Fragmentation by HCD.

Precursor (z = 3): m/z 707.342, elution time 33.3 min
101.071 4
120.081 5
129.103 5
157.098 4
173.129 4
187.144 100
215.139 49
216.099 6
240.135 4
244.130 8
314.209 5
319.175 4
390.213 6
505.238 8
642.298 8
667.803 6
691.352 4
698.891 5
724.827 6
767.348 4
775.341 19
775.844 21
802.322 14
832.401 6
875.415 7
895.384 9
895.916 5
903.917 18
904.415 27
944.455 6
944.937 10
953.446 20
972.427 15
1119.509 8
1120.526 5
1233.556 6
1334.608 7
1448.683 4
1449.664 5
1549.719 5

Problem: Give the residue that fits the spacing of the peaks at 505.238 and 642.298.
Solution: The gap comes to 137.060. The residue that fits is histidine (H), residue mass 137.059.

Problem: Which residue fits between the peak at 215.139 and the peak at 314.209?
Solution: A gap of 99.070 fits valine (V), residue mass 99.068.

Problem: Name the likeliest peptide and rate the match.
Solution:
1) TIVGSITNTNFGIC[+57.0215]HDAGRS - 0.99

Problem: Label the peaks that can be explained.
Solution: {"120.081": "imm(F)", "129.103": "VG-CO internal", "157.098": "VG internal", "187.144": "a2", "215.139": "b2", "216.099": "TN internal", "244.130": "VGS internal", "314.209": "b3", "319.175": "y3", "390.213": "y4", "505.238": "y5", "642.298": "y6", "667.803": "y12(2+)", "724.827": "y13(2+)", "775.341": "y14(2+)", "775.844": "y14(2+)+i", "802.322": "y7", "875.415": "y16(2+)", "895.384": "y17-NH3(2+)", "903.917": "y17(2+)", "904.415": "y17(2+)+i", "944.455": "y18-H2O(2+)", "944.937": "y18-NH3(2+)", "953.446": "y18(2+)", "972.427": "y9", "1119.509": "y10", "1233.556": "y11", "1334.608": "y12", "1549.719": "y14"}

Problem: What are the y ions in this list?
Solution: y3, y4, y5, y6, y7, y9, y10, y11, y12, y13, y14, y16, y17 and y18.

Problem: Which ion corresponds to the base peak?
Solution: m/z 187.144 is identified as a2, representing the first 2 residues (TI), charge 1+, minus CO.

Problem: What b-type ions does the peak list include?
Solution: b2 and b3.

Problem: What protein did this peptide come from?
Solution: Colipase (CLPS, P04118), residues 91 to 110.